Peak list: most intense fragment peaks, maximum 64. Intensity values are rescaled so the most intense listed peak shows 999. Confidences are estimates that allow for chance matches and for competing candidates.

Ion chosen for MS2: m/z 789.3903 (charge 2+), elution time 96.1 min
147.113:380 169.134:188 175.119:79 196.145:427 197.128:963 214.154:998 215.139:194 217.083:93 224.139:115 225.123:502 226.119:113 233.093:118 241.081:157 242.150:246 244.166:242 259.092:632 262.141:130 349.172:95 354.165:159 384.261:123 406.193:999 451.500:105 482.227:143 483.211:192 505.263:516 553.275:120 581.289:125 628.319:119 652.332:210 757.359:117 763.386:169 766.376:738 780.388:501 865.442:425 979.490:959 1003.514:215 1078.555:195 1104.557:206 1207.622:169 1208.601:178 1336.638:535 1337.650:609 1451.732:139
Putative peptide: QIEEVNVNFVGSDK [high]
PTMs: none
Monoisotopic mass: 1576.7733 Da
Mass error: -4.6 ppm
Bond coverage: 11 of 13
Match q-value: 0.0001
Stretches of unproven order: Q1-I2
Ions assigned: {"147.113": "y1", "262.141": "y2", "349.172": "y3", "406.193": "y4", "505.263": "y5", "652.332": "y6", "766.376": "y7", "865.442": "y8", "979.490": "y9", "1078.555": "y10", "1336.638": "y12", "242.150": "b2", "224.139": "b2-H2O", "225.123": "b2-NH3", "354.165": "b3-NH3", "482.227": "b4-H2O", "483.211": "b4-NH3", "581.289": "b5-H2O", "214.154": "a2", "780.388": "prec-H2O(2+)", "241.081": "EE-H2O internal", "259.092": "EE internal", "1337.650": "y12 isotope"}

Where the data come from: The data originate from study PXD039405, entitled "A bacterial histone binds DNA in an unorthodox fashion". Sample details: organism: Bdellovibrio bacteriovorus; material: cells; extract: whole cell extract; method: Q Exactive, HCD, 120 min gradient. Digest: trypsin. Fragmentation = HCD.